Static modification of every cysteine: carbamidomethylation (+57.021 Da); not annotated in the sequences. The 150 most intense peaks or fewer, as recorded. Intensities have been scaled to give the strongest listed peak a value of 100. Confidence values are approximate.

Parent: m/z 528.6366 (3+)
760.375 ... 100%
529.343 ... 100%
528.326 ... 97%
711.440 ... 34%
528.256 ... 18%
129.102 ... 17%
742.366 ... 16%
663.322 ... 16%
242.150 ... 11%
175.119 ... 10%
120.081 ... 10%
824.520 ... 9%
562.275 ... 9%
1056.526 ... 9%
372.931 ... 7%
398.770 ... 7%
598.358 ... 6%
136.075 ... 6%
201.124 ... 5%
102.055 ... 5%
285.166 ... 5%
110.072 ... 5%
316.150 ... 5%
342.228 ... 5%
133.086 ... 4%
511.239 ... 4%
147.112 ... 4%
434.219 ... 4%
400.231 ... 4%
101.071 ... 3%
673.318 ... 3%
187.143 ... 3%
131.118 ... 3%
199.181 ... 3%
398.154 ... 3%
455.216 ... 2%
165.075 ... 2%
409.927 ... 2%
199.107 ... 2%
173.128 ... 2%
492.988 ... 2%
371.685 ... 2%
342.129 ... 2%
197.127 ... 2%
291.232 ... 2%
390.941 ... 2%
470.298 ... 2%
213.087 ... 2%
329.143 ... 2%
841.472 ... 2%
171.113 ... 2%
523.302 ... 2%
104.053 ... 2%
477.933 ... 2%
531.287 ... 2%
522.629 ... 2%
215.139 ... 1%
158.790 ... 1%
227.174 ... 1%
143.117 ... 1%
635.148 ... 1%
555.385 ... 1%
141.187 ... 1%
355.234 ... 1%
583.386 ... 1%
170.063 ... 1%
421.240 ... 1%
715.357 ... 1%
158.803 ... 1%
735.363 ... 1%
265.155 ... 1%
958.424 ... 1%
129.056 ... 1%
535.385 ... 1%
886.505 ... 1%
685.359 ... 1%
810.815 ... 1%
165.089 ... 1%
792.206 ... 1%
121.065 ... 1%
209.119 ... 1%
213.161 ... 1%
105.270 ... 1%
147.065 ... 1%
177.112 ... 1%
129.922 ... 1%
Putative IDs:
1. LQLKDIIPTQMQR, 0.99
Modified residues: none
Molecular formula: C69H122N20O20S
Theoretical neutral mass: 1582.8865 Da
Explained intensity: 39%
Backbone bonds with an ion: 9 of 12
Protein: Rho guanine nucleotide exchange factor 12 (ARHGEF12, Q9NZN5)
Protein positions: 924-936
Species: Homo sapiens
Measured neutral mass: 1582.888 Da
Peak annotations: Imm-Q at 101.07 | Imm-M at 104.05 | internal PT-28 at 171.11 | y1 at 175.12 | internal PT at 199.11 | internal II-28 at 199.18 | internal II at 227.17 | b2 at 242.15 | y2-18 at 285.17 | b3 at 355.23 | y6-18^2+ at 371.69 | y3 at 434.22 | internal LKDI at 470.30 | precursor-18^3+ at 522.63 | y4 at 562.28 | b5 at 598.36 | y5 at 663.32 | b6 at 711.44 | y6-18 at 742.37 | y6 at 760.38 | b7 at 824.52

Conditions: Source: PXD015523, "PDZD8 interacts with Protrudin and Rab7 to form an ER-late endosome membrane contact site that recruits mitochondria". Material from Homo sapiens was analysed. The protein sample was treated with trypsin for digestion. Acquisition instrument: Q Exactive Plus. The software merged each recognised isotope cluster into one peak at charge 1.